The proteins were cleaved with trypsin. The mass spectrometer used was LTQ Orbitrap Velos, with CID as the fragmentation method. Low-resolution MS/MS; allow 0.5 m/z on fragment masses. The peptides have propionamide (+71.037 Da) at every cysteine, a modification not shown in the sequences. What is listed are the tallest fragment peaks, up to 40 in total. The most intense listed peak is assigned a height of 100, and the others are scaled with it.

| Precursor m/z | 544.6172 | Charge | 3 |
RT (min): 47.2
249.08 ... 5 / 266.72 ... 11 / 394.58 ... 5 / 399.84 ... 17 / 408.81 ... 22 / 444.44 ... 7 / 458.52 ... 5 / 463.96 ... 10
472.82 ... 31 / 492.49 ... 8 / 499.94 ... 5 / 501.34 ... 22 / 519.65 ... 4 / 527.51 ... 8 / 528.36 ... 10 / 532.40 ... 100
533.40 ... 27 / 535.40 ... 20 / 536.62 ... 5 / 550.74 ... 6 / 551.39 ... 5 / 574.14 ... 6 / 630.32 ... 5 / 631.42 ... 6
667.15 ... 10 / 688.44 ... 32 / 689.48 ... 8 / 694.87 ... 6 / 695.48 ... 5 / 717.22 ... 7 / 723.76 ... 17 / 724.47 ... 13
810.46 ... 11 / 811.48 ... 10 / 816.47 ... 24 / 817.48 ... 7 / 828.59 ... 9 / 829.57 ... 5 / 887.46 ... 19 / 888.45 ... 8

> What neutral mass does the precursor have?
1630.830 Da, obtained as 3 × (m/z − 1.00728).

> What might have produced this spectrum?
1. DQKEESVQGVPFLR: 99%

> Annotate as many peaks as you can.
266.72 (y4++), 399.84 (b7-H2O++ or y7-H2O++), 408.81 (y7++ or b7++), 458.52 (y8++), 463.96 (b8-H2O++ or y12+++), 472.82 (b8++), 492.49 (b9-H2O++), 501.34 (b4 or b9++), 532.40 (y4), 533.40 (y4 isotope), 550.74 (b10++), 630.32 (b5), 631.42 (y5), 688.44 (y6), 689.48 (y6 isotope), 694.87 (y12++), 717.22 (b6), 816.47 (y7 or b7)

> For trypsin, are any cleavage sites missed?
Yes, 1: after K3.

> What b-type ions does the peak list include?
b5, b6, b8 and b10.

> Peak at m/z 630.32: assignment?
It is b5 at m/z 630.32: the first 5 residues (DQKEE), charge 1+.